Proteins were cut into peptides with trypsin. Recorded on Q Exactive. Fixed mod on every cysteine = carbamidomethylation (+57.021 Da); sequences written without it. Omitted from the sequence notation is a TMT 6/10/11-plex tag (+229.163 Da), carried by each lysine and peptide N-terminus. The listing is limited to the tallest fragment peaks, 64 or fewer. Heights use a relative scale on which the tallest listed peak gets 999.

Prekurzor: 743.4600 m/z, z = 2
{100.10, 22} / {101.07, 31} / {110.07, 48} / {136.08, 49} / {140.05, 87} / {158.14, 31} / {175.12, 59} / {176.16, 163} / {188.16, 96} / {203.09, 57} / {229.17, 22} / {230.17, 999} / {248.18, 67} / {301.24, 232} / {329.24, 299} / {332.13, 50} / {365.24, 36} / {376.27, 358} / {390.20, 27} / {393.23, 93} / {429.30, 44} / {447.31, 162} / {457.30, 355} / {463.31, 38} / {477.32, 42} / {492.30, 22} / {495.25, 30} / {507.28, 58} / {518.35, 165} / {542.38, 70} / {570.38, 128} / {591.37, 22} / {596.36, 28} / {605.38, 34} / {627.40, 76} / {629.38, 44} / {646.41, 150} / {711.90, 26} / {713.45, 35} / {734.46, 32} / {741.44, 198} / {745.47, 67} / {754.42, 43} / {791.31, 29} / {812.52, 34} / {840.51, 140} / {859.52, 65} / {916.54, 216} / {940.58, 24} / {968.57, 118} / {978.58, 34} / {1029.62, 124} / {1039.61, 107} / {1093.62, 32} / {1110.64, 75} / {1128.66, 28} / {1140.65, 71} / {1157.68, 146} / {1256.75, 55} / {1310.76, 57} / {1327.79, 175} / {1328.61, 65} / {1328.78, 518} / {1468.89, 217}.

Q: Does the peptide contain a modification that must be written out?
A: Nope.

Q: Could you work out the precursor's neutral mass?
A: It comes to 1484.905 Da, via (m/z − 1.00728) × 2.

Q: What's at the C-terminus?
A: K (lysine).

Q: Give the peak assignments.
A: {"y1": 376.27, "y2": 447.31, "y3": 518.35, "y4": 646.41, "y5": 745.47, "y6": 859.52, "y7": 916.54, "y8": 1029.62, "y9": 1157.68, "b1": 329.24, "b2": 457.30, "b3": 570.38, "b4": 627.40, "b5": 741.44, "b6": 840.51, "b7": 968.57, "b8": 1039.61, "b9": 1110.64, "y4-NH3": 629.38, "y9-NH3": 1140.65, "b9-NH3": 1093.62, "a1": 301.24, "a2": 429.30, "a3": 542.38, "a5": 713.45, "a6": 812.52, "a7": 940.58, "precursor-H2O²⁺": 734.46, "imm. Q": 101.07, "intact tag": 230.17}

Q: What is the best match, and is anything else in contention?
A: VQLGNVQAAK
ID confidence: almost certain, 99%

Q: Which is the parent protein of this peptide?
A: T-complex protein 1 subunit gamma (NEMVEDRAFT_v1g237354, A7SLL4), residues 18 to 27 (other genes whose proteins hold it: 2).

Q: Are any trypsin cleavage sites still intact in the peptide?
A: Count: 0.

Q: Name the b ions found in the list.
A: b1, b2, b3, b4, b5, b6, b7, b8 and b9.

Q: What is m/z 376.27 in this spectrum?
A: The signal at m/z 376.27 is annotated y1: the last residue (K), charge 1+.